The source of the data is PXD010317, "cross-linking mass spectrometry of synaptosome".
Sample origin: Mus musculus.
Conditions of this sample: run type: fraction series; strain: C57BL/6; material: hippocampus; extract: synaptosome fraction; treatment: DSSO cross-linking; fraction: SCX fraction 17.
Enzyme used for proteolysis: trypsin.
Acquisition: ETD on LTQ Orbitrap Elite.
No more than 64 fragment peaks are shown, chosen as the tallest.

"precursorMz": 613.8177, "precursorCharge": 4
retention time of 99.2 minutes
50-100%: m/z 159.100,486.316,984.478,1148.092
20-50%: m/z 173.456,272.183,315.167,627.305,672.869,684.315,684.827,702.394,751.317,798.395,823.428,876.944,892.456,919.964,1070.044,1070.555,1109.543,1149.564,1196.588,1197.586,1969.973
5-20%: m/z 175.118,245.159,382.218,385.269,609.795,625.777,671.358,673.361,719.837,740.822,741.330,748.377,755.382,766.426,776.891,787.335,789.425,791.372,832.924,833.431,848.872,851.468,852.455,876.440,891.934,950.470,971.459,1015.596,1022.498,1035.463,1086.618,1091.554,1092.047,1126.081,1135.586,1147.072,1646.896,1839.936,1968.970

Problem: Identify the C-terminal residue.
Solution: The residue is arginine (R).

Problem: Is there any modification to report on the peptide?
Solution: No, there is none to report.

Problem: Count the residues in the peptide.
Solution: 23 residues.

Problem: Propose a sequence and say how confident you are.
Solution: APEKPMHDVSSGNALLSSETILR (secure, 99%)

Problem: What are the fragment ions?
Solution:
175.12 y1
159.10 z1
272.18 z2
385.27 z3
486.32 z4
702.39 z6
789.43 z7
1015.60 z9
1086.62 z10
672.87 z13(2+)
823.43 z16(2+)
1070.04 z20(2+)
315.17 c3
671.36 c6
1022.50 c9
1109.54 c10
1196.59 c11
627.31 c12(2+)
684.32 c13(2+)
719.84 c14(2+)
832.92 c16(2+)
876.44 c17(2+)
919.96 c18(2+)
984.48 c19(2+)
1091.55 c21(2+)
1148.09 c22(2+)
833.43 c16(2+) M+1
876.94 c17(2+) M+1
1070.56 z20(2+) M+1
1092.05 c21(2+) M+1
1197.59 c11 M+1

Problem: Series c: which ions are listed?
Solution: c3, c6, c9, c10, c11, c12, c13, c14, c16, c17, c18, c19, c21 and c22.

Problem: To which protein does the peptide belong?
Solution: SH3 domain-containing kinase-binding protein 1 (Sh3kbp1, Q8R550), residues 69 to 91.

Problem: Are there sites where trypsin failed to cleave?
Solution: Missed cleavages: none.

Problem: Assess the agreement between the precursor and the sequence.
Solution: Compared with the calculated m/z (613.8180), the error amounts to -0.4 ppm.